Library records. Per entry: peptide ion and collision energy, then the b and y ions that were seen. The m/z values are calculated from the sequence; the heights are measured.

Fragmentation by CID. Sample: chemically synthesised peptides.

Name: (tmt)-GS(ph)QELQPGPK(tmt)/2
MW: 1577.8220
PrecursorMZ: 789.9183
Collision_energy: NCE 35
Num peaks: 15
287.192 2 b1
376.276 3 y1
454.190 3 b2
473.328 12 y2
530.350 5 y3
582.249 1 b3
627.403 100 y4
711.291 10 b4
755.461 4 y5
824.375 12 b5
868.545 9 y6
952.434 58 b6
997.588 4 y7
1106.508 3 b8
1125.646 8 y8

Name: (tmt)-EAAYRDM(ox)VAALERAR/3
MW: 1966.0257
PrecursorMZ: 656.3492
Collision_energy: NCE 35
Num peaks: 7
468.243 57 b6++
516.785 14 y9++
644.384 100 y5
783.395 43 b12++
804.917 29 y14++
896.964 29 b14++
935.478 14 b6

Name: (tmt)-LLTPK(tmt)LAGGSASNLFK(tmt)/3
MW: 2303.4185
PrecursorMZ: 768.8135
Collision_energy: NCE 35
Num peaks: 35
343.254 31 b1
376.276 34 y1
456.338 21 b2
506.352 20 b5++
523.344 34 y2
555.311 3 y9++
557.386 30 b3
562.894 33 b6++
590.830 7 y10++
598.413 56 b7++
626.923 16 b8++
636.428 20 y3
647.372 8 y11++
655.434 15 b9++
698.950 36 b10++
734.469 41 b11++
750.471 39 y4
777.985 16 b12++
826.001 8 y12++
835.006 26 b13++
837.503 28 y5
874.527 100 y13++
891.548 59 b14++
908.540 20 y6
925.051 66 y14++
965.082 36 b15++
981.593 66 y15++
995.572 13 y7
1011.697 7 b5
1052.594 16 y8
1109.615 33 y9
1124.781 2 b6
1180.652 21 y10
1195.818 3 b7
1293.736 7 y11

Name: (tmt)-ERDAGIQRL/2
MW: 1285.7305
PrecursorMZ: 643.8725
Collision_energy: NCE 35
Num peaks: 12
359.213 6 b1
464.770 14 y8++
500.275 6 b7++
515.314 8 b2
529.346 2 y4
578.325 100 b8++
586.367 14 y5
657.404 98 y6
772.431 14 y7
871.484 4 b6
928.532 4 y8
999.542 8 b7

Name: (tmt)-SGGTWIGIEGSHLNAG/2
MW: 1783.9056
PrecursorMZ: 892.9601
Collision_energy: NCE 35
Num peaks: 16
655.316 2 y7
706.362 11 b12++
718.372 3 b5
734.863 60 y15++
762.904 11 b13++
784.358 79 y8
819.925 100 b14++
831.456 6 b6
855.444 73 b15++
954.464 3 y10
1001.562 5 b8
1130.604 4 b9
1187.626 2 b10
1274.658 5 b11
1411.696 1 y14
1468.718 1 y15